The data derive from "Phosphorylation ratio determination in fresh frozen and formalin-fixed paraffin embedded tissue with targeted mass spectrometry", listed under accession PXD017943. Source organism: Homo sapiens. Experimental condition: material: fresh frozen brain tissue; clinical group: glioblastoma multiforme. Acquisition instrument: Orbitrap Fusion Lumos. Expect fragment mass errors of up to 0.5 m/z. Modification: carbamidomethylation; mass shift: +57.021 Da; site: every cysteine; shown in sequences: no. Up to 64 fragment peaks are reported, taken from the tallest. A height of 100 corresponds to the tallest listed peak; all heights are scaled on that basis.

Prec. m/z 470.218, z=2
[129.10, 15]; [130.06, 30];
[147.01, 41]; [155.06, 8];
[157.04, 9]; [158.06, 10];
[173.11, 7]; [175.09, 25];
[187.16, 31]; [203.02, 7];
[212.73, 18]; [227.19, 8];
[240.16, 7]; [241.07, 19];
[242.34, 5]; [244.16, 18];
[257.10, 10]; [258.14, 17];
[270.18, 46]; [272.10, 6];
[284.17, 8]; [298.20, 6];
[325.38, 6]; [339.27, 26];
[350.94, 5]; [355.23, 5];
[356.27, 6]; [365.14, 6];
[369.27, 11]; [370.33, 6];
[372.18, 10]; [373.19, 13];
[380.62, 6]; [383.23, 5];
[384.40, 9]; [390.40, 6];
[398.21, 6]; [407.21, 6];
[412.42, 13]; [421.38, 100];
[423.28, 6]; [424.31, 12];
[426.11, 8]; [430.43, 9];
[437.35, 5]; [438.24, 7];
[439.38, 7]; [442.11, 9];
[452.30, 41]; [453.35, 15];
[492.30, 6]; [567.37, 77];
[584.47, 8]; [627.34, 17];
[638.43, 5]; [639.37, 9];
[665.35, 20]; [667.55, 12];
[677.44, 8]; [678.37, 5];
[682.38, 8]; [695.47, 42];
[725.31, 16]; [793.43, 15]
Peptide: RIS[Phospho]LDQQ
Posterior probability: 80%
Assigned peaks: 147.01 [y1 +Q]; 270.18 [b2 +RI]; 437.35 [b3 +S[Phospho]]; 665.35 [b5 +LD]; 793.43 [b6 +Q]; 257.10 [y2-H2O]; 258.14 [y2-NH3]; 372.18 [y3-H2O]; 373.19 [y3-NH3]; 339.27 [b3-H3PO4]; 452.30 [b4-H3PO4]; 567.37 [b5-H3PO4]; 284.17 [b5-H3PO4^2]; 695.47 [b6-H3PO4]; 242.34 [a2]; 129.10 [a1 or y1-H2O]; 421.38 [parent-H3PO4^2]; 453.35 [b4-H3PO4 M+1]